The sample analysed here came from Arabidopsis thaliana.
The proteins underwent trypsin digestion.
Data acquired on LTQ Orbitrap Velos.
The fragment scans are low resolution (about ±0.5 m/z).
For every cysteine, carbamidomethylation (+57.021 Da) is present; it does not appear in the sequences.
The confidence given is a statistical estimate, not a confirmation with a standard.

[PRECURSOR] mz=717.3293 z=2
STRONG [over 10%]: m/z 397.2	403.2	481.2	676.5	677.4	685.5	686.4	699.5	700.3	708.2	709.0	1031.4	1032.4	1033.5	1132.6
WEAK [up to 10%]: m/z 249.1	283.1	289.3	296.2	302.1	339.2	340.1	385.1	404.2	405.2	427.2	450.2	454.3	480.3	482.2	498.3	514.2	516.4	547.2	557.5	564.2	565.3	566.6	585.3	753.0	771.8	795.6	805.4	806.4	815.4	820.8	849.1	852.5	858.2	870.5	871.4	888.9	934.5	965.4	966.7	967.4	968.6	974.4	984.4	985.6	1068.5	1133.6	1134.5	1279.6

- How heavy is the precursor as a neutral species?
  In daltons, 1432.644, from (m/z − 1.00728) × 2.

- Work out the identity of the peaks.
  450.2 -> y3; 564.2 -> y4; 805.4 -> y6; 934.5 -> y7; 1031.4 -> y8; 516.4 -> y8^2; 1132.6 -> y9; 1279.6 -> y10; 302.1 -> b3; 403.2 -> b4; 870.5 -> b8; 984.4 -> b9; 547.2 -> y4-17; 385.1 -> b4-18; 852.5 -> b8-18; 967.4 -> b9-17; 708.2 -> prec-18^2; 404.2 -> b4 iso1; 806.4 -> y6 iso1; 1032.4 -> y8 iso1; 1133.6 -> y9 iso1

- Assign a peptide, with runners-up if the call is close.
  GPM(ox)TPEQLNM(ox)QR, probability 0.99

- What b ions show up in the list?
  b3, b4, b8 and b9.

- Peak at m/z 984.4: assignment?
  Peak at m/z 984.4, assigned b9: the first 9 residues (GPMTPEQLN), charge 1+.

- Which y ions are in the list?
  y3, y4, y6, y7, y8, y9 and y10.